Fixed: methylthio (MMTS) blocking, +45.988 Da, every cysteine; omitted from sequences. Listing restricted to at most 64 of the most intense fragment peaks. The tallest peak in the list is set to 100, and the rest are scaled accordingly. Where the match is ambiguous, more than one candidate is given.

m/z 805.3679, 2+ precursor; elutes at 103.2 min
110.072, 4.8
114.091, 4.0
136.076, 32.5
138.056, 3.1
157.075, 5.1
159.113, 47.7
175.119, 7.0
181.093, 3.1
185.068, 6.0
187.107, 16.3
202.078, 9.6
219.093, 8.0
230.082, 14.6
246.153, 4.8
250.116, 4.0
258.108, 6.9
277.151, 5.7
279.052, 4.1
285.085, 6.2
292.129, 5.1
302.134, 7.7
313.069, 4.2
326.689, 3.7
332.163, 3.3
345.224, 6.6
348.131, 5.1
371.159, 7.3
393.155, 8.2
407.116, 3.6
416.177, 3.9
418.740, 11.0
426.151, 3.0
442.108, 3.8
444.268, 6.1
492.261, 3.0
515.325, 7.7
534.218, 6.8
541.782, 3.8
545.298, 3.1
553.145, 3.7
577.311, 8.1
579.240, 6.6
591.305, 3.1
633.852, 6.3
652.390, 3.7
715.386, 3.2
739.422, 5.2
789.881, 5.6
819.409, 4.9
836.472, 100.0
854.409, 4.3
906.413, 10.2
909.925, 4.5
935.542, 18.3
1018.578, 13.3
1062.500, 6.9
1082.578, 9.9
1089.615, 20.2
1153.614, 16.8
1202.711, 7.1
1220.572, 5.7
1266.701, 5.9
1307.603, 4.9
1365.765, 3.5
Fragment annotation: 175.12 (y1), 345.22 (y3), 906.41 (y7), 1062.50 (y9), 1220.57 (y11), 1307.60 (y12)
Peptide: SNTSGTGVWEDMIGR - 0.90
Formula: C66H104N20O25S
Calculated mass: 1608.7202 Da
Precursor mass error: +0.6 ppm
Bonds covered: 6 of 14
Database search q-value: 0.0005
Order not fixed by the main ion series: S1-T3, G5-T6, G7-V8, W9-M12, I13-G14

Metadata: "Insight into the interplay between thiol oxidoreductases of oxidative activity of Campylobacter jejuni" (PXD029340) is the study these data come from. Species sampled: Campylobacter jejuni subsp. jejuni 81116. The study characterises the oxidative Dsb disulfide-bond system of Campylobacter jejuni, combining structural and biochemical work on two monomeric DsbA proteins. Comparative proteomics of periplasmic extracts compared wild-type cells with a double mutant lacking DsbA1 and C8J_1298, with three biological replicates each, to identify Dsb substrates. Conditions of this sample: strain: 81116; genome: CP000814; material: cells; extract: periplasmic proteins (osmotic shock, TCA precipitation); medium: BHI with 5% fetal bovine serum; time: 16-18 h; setting: microaerobic, 37 °C. The digesting enzyme was trypsin. The instrument used was Q Exactive.